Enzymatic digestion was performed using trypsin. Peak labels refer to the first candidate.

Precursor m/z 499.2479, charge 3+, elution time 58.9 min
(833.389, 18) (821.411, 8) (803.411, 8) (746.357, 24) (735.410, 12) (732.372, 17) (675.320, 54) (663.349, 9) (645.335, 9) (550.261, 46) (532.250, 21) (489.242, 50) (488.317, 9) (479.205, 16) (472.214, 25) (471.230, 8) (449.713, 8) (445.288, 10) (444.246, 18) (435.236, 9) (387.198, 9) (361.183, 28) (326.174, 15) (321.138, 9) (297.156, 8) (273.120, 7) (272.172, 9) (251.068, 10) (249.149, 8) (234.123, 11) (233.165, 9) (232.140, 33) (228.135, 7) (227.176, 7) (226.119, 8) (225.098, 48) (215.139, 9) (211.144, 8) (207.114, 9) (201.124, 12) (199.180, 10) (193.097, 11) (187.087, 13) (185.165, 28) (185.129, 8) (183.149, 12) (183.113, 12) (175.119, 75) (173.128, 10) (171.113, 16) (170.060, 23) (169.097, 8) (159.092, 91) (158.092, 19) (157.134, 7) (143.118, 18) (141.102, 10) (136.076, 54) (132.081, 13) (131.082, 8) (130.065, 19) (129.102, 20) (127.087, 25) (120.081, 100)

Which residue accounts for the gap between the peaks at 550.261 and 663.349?
A gap of 113.088 fits leucine or isoleucine (L/I), residue mass 113.084.

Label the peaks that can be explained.
175.119 = y1 +R; 232.140 = y2 +G; 361.183 = y3 +E; 489.242 = y4 +Q; 675.320 = y5 +W; 746.357 = y6 +A; 833.389 = y7 +S; 225.098 = b2 +HS; 435.236 = b4 +PL; 550.261 = b5 +D; 663.349 = b6 +L; 821.411 = b8 +SA; 158.092 = y1-NH3; 471.230 = y4-H2O; 472.214 = y4-NH3; 532.250 = b5-H2O; 645.335 = b6-H2O; 732.372 = b7-H2O; 803.411 = b8-H2O; 173.128 = internal LS-CO; 183.113 = internal LS-H2O; 183.149 = internal PL-CO; 201.124 = internal LS; 211.144 = internal PL; 326.174 = internal PLD; 159.092 = immonium W

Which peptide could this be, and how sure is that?
- HSPLDLSAWQEGR, 99%

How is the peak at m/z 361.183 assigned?
m/z 361.183: y3, the last 3 residues (EGR), charge 1+.

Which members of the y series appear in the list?
y1, y2, y3, y4, y5, y6 and y7.

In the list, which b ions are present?
b2, b4, b5, b6 and b8.

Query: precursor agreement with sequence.
The calculated m/z equals 499.2478; accordingly, the error equals +0.2 ppm.